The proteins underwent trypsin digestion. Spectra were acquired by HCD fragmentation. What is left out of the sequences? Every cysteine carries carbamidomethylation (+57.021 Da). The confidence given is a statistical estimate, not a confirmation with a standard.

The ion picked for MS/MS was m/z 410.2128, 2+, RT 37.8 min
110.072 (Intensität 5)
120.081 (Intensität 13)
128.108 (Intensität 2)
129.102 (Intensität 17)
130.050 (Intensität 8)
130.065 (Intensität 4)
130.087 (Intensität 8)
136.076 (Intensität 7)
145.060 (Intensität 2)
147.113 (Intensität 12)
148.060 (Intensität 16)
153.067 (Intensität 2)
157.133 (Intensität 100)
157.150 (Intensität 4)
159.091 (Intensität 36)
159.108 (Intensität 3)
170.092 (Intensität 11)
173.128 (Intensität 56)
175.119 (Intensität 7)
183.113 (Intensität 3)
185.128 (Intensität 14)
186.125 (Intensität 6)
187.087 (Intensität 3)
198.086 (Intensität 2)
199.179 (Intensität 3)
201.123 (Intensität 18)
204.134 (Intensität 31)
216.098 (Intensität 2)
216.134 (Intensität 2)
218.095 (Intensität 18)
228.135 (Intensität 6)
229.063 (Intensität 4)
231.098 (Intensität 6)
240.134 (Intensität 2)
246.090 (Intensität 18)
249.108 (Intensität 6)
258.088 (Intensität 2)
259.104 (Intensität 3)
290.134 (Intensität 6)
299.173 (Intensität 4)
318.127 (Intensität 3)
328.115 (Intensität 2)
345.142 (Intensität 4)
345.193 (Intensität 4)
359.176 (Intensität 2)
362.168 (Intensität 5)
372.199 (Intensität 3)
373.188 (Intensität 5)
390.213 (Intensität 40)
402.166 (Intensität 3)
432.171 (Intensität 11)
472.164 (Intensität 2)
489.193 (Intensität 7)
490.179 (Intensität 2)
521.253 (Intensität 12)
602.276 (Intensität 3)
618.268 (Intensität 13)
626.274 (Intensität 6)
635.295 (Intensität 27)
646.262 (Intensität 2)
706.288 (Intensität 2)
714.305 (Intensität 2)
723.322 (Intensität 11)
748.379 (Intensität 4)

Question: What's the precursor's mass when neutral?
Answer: The m/z less the proton mass (1.00728), all multiplied by 2, is 818.411 Da.

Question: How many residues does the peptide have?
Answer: 7 amino acid residues.

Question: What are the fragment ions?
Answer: 157.133 a2; 390.213 y3; 159.091 Imm-W; 204.134 y2; 635.295 y5; 218.095 internal-NM-CO; 246.090 internal-NM; 129.102 y1-H2O; 185.128 b2; 618.268 y5-NH3; 521.253 y4; 147.113 y1; 432.171 internal-NMW; 130.087 y1-NH3; 489.193 internal-NMWG; 228.135 internal-LN; 186.125 y2-H2O; 290.134 internal-MW-CO; 373.188 y3-NH3; 748.379 y6; 299.173 b3; 318.127 internal-MW; 372.199 y3-H2O; 359.176 internal-LNM

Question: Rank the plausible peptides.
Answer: ALNMWGK, 0.99

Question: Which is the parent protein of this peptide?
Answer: Matrilysin (MMP7, P09237), residues 132 to 138.

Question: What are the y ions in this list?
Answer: y1, y2, y3, y4, y5 and y6.

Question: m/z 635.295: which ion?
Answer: m/z 635.295 represents y5, namely the last 5 residues (NMWGK), charge 1+.